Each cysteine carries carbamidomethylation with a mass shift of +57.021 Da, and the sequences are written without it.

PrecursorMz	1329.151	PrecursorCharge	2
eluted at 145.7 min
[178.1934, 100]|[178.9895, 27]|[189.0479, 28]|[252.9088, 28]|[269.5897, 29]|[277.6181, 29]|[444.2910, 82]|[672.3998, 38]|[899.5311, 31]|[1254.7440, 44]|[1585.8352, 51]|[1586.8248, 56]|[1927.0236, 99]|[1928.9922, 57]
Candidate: EEGSEQAPLMSEDELINIIDGVLR, 90%
PTMs: none
Formula: C112H185N29O43S
Explained intensity: 49%
Backbone bonds with an ion: 6 of 23
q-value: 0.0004
Protein: Multiple coagulation factor deficiency protein 2 (MCFD2, Q8NI22)
Location: 103-126
Taxon: Homo sapiens
Matched peaks: 444.29 y_4, 672.40 y_6, 899.53 y_8, 1254.74 y_11, 1585.84 y_14, 1927.02 y_17

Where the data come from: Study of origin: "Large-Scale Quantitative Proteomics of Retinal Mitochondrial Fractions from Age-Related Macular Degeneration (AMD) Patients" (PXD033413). The sample originates from Homo sapiens. Enzyme used for proteolysis: trypsin. Acquisition was done on Orbitrap Fusion Lumos.